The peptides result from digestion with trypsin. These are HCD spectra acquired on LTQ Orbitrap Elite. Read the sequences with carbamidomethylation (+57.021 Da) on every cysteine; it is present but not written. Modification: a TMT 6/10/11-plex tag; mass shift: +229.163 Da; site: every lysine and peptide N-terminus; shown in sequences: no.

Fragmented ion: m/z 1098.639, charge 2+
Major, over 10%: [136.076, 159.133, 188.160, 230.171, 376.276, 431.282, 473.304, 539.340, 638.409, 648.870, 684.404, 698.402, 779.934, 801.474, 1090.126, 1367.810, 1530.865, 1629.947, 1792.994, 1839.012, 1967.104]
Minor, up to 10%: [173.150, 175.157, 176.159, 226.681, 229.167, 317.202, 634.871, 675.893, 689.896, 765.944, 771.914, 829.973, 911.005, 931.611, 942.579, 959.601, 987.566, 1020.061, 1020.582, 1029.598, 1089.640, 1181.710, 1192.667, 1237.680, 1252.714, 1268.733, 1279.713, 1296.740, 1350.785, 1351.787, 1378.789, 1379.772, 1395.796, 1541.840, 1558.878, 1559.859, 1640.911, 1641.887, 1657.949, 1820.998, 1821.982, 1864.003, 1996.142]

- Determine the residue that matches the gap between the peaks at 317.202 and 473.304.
  They sit 156.102 apart, and that matches arginine (R) (residue mass 156.101).

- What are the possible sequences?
  SRKESYSVYVYK [very strong]

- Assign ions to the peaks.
  - 136.076: imm. Y
- 230.171: whole tag
- 317.202: b1
- 376.276: y1
- 473.304: b2
- 539.340: y2
- 638.409: y3
- 648.870: b7(2+)
- 689.896: b8-NH3(2+)
- 698.402: b8(2+)
- 779.934: b9(2+)
- 801.474: y4
- 911.005: b11(2+)
- 931.611: a4
- 942.579: b4-NH3
- 959.601: b4
- 987.566: y6
- 1029.598: b5-NH3
- 1089.640: parent-H2O(2+)
- 1090.126: parent-NH3(2+)
- 1192.667: b6-NH3
- 1237.680: y8
- 1268.733: a7
- 1279.713: b7-NH3
- 1296.740: b7
- 1367.810: a8
- 1378.789: b8-NH3
- 1395.796: b8
- 1530.865: a9
- 1541.840: b9-NH3
- 1558.878: b9
- 1629.947: a10
- 1640.911: b10-NH3
- 1657.949: b10
- 1792.994: a11
- 1820.998: b11

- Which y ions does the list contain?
  y1, y2, y3, y4, y6 and y8.